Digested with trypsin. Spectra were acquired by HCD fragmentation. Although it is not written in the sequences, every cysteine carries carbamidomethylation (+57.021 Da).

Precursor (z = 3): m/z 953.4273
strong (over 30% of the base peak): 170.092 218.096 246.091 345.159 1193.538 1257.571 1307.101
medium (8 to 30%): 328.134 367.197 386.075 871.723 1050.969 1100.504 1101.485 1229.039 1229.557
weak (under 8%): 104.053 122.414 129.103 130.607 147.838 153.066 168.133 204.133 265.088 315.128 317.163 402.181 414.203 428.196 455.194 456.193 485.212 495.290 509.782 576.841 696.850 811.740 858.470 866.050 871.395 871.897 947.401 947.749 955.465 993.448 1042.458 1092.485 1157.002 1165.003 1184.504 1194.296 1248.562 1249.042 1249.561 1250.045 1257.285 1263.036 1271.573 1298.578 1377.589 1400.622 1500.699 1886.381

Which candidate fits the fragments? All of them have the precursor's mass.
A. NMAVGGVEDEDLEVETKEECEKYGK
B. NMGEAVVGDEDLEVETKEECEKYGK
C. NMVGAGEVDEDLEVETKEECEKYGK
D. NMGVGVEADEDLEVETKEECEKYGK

It is C, NMVGAGEVDEDLEVETKEECEKYGK.

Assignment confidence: very high, 99%
Marked peaks: {"104.05": "imm. M", "129.10": "y1-H2O", "204.13": "y2", "218.10": "a2", "246.09": "b2", "315.13": "internal GAGE", "317.16": "a3", "328.13": "b3-NH3", "345.16": "b3", "367.20": "y3", "402.18": "b4", "456.19": "b5-NH3", "495.29": "y4", "947.75": "p-NH3³⁺", "993.45": "y16²⁺", "1042.46": "y8", "1050.97": "y17²⁺", "1100.50": "y18²⁺", "1165.00": "y19²⁺", "1193.54": "y20²⁺", "1229.04": "y21²⁺", "1248.56": "y22-H2O²⁺", "1249.04": "y22-NH3²⁺", "1257.57": "y22²⁺", "1271.57": "y10", "1298.58": "y23-NH3²⁺", "1307.10": "y23²⁺", "1400.62": "y11"}